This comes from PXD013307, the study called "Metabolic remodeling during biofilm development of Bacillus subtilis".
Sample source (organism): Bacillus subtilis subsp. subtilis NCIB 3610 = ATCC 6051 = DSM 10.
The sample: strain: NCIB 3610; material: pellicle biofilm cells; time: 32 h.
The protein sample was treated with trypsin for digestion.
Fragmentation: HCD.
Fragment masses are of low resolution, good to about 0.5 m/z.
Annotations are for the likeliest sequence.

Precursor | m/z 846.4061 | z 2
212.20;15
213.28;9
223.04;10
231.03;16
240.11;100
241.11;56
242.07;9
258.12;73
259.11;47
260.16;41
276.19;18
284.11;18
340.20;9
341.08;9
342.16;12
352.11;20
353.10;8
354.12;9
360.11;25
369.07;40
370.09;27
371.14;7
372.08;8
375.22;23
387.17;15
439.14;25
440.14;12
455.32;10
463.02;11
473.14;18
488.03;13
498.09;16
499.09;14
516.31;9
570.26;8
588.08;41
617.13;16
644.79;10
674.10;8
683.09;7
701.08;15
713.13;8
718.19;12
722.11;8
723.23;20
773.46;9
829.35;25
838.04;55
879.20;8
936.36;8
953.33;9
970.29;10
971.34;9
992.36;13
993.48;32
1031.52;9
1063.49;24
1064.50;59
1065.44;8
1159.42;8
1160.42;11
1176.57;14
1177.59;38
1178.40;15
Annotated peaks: 276.19 (y2+), 439.14 (y3+), 722.11 (y5+), 992.36 (y7+), 1063.49 (y8+), 1176.57 (y9+), 718.19 (y11++), 258.12 (b2+), 387.17 (b3+), 516.31 (b4+), 970.29 (b8+), 1159.42 (y9-NH3+), 240.11 (b2-H2O+), 369.07 (b3-H2O+), 498.09 (b4-H2O+), 683.09 (b6-NH3+), 953.33 (b8-NH3+)
Putative peptide: EQEELANRPWYEK (confidence 0.99)
Mods: none; Matched intensity: 32%; Backbone bonds with an ion: 8 of 12; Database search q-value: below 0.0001; Protein match: Toxin YqcG (yqcG, P45942); Taxon: Bacillus subtilis; Measured neutral mass: 1690.798 Da